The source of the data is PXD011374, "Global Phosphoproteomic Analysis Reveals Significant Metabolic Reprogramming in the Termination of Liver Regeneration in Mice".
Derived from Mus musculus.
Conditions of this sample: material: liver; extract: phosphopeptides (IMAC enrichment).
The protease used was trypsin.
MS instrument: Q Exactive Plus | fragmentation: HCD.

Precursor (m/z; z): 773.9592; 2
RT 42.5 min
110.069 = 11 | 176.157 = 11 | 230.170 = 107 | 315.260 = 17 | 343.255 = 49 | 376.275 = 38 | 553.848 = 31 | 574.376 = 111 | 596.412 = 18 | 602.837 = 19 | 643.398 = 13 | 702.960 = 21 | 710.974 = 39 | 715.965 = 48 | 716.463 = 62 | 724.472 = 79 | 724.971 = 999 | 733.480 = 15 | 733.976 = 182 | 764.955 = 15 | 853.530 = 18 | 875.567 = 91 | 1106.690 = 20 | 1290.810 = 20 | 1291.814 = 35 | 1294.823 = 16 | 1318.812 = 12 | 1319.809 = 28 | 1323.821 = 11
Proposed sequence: [TMT6plex]-IPRPLS[Phospho]PTK[TMT6plex] (prob. 60%); or [TMT6plex]-LPRPLS[Phospho]PTK[TMT6plex] (prob. 35%)
Leucine and isoleucine cannot be told apart here.
Annotated peaks under the best match:
724.971	prec-H3PO4^2+
574.376	y3
230.170	tag ion
875.567	b6-H3PO4
343.255	b1
376.275	y1
553.848	y8-H3PO4^2+
1106.690	y8-H3PO4
602.837	y8^2+
853.530	y6-H3PO4
596.412	b3
315.260	a1
764.955	prec-H2O^2+
643.398	y4-H3PO4